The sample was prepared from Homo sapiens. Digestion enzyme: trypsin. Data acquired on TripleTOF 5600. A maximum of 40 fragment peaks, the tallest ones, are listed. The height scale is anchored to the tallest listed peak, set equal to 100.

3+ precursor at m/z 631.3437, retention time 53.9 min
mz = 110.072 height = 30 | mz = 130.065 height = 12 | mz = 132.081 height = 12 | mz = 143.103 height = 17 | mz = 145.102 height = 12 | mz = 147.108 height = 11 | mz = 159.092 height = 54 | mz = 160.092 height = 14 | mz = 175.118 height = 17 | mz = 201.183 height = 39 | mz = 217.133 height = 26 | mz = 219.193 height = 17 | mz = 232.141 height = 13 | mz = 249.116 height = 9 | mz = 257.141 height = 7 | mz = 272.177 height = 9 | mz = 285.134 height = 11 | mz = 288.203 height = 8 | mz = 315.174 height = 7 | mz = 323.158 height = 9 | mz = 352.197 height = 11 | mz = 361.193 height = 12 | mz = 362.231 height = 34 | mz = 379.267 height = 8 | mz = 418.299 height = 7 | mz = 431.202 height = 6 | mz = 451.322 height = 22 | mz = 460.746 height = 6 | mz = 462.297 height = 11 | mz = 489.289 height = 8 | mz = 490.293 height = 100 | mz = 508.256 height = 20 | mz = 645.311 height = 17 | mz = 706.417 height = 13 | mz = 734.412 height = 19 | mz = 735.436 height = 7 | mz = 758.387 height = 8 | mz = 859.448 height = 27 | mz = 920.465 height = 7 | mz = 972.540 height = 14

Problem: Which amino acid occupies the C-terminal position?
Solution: It is arginine (R).

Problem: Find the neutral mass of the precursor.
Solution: That works out to 1891.009 Da: (m/z − 1.00728) × 3.

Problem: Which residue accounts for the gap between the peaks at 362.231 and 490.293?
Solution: The residue mass of glutamine (Q) is 128.059, which matches the gap of 128.062.

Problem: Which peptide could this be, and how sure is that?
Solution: [+304.2054]-GQPFWLTLHFEGR [99%]

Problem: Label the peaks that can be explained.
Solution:
m/z 110.072: Imm-H
m/z 159.092: Imm-W
m/z 175.118: y(1)
m/z 232.141: y(2)
m/z 257.141: internal HF-CO
m/z 285.134: internal HF
m/z 323.158: y(5)++
m/z 352.197: internal TLH
m/z 362.231: b(1)
m/z 462.297: a(2)
m/z 490.293: b(2)
m/z 508.256: y(4)
m/z 645.311: y(5)
m/z 706.417: a(4)
m/z 734.412: b(4)
m/z 758.387: y(6)
m/z 859.448: y(7)
m/z 972.540: y(8)

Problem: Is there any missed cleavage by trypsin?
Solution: Missed sites: 0.